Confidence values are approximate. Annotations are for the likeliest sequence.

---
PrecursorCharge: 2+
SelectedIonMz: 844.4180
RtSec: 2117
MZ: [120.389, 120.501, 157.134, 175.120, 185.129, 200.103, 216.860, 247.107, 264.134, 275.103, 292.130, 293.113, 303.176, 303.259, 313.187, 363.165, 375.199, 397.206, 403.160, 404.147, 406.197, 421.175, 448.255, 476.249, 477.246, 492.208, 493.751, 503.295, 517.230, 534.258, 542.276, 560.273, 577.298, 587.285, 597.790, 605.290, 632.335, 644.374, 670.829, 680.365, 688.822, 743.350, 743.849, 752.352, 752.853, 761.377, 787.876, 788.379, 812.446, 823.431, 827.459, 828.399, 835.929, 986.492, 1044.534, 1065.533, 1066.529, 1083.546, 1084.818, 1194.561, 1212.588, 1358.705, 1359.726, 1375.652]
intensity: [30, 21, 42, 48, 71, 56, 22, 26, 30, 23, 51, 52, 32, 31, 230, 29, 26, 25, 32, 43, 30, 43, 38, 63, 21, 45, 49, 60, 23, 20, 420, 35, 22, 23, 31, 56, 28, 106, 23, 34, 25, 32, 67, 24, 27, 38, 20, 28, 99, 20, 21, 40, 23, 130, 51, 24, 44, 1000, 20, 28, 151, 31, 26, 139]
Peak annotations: 1083.546 = y9, 542.276 = y9^2, 313.187 = b3, 1212.588 = y10, 1375.652 = y11, 986.492 = y8, 185.129 = b2, 743.849 = y12-17^2, 476.249 = b4, 503.295 = y4, 200.103 = int. AQ, 605.290 = b5, 293.113 = int. YE, 292.130 = int. QY, 493.751 = y8^2, 492.208 = int. AQYE, 1066.529 = y9-17, 421.175 = int. QYE, 157.134 = a2, 448.255 = a4, 761.377 = y6, 403.160 = int. QYE-18, 743.350 = y12-18^2, 597.790 = y10-18^2, 264.134 = int. QY-28, 363.165 = int. AQY, 632.335 = y5, 788.379 = y13^2 iso1, 752.853 = y12^2 iso1, 375.199 = y3, 752.352 = y12^2, 1065.533 = y9-18, 587.285 = b5-18, 275.103 = int. YE-18, 577.298 = a5, 787.876 = y13^2
Leading candidate: LAQYEPPQEEKRAE
Conf.: almost certain
Chemical formula: C73H114N20O26
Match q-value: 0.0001
Taxon: Homo sapiens
Measured neutral mass: 1686.821 Da

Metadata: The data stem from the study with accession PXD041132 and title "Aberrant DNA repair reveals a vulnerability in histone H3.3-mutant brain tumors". The sample was prepared from Homo sapiens. Total extracts run on SDS-PAGE; histone and SNAP-H3.3 bands excised, propionylated, trypsin digested, C8 StageTip cleaned; C18 nanoLC 50-min gradient, Q Exactive HF DDA top10. The digest was prepared with trypsin. Data were collected with HCD fragmentation on Q Exactive HF.